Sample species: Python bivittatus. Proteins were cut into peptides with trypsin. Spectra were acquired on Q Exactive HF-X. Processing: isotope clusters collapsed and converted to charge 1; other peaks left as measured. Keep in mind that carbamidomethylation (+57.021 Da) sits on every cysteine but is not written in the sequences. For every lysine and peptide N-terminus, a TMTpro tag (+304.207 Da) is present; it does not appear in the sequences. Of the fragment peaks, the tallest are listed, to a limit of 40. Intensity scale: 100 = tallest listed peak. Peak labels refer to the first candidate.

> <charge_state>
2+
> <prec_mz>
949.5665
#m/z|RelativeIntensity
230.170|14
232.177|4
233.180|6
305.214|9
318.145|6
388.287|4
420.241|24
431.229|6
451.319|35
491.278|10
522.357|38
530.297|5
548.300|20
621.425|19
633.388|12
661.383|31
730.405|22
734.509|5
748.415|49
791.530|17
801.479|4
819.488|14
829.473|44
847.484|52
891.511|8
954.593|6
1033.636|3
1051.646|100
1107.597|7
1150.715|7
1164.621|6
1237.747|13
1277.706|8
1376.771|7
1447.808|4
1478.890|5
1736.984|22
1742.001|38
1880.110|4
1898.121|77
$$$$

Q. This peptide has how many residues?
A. Length: 13 residues.

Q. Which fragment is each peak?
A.
1051.646: y7
1898.121: parent
847.484: b6
748.415: b5
829.473: b6-18
522.357: y2
451.319: y1
661.383: b4
420.241: b1
730.405: b5-18
548.300: b3
621.425: y3
791.530: y5
819.488: a6
1237.747: y9
633.388: a4
491.278: b2
305.214: cleaved tag
1277.706: b10
1150.715: y8
1107.597: b8
1376.771: b11
954.593: y6
318.145: PYG internal
1164.621: b9
431.229: PYGL internal
530.297: PYGLV internal
734.509: y4
1478.890: y12
1447.808: b12

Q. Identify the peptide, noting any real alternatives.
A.
#1 DAGISVPYGLVAK (secure)